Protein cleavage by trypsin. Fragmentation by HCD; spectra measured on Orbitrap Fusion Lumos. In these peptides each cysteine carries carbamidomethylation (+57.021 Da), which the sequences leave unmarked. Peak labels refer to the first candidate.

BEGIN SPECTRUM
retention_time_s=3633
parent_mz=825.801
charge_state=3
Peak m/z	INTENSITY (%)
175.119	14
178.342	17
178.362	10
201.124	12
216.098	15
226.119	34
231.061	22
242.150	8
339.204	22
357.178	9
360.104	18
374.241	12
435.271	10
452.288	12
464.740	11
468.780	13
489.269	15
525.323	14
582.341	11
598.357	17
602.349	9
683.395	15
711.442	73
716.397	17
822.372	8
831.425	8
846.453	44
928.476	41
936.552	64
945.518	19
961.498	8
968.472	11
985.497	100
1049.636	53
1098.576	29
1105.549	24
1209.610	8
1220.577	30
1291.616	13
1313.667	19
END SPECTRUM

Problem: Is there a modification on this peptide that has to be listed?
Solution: No modification to report.

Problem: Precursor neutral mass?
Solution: 2474.381 Da; that is (m/z − 1.00728) times 3.

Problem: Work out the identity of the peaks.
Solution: {"y3 +NLK": 374.241, "y4 +D": 489.269, "y5 +L": 602.349, "y6 +N": 716.397, "y7 +D": 831.425, "y8 +P": 928.476, "y8^2": 464.740, "y9 +G": 985.497, "y10 +L": 1098.576, "y12 +SQ": 1313.667, "b5": 598.357, "b6 +L": 711.442, "b8 +PQ": 936.552, "b8^2": 468.780, "b9 +I": 1049.636, "b9^2": 525.323, "y9-NH3": 968.472, "y11-NH3": 1209.610, "internal IS": 201.124, "internal SQ": 216.098, "internal PQ": 226.119, "internal LQ": 242.150, "internal LPQ": 339.204, "internal LQD": 357.178, "internal ILPQ": 452.288}

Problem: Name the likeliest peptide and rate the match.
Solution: KLQDILPQIISQLGPDNLDNLK (confidence 99%)